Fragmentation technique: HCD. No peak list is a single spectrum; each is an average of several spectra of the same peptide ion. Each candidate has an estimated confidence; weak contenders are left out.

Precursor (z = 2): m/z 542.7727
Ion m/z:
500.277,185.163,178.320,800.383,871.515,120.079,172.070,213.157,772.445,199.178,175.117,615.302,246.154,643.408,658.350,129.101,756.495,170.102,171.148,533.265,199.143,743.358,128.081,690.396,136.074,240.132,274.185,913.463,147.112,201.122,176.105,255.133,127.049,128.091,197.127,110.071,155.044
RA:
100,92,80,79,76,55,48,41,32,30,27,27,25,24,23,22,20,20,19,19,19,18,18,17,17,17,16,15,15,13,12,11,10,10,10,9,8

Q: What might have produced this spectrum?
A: GNLGQDPEVR
Estimated probability: 99%

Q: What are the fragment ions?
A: y_4+ (500.277) | y_7+ (800.383) | b_2+ (172.070) | y_1+ (175.117) | y_5+ (615.302) | y_6+ (743.358) | y_2+ (274.185) | y_8+ (913.463) | b_2-NH3+ (155.044)

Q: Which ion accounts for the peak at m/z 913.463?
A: What appears at m/z 913.463 is y_8+, namely the last 8 residues (LGQDPEVR), charge 1+.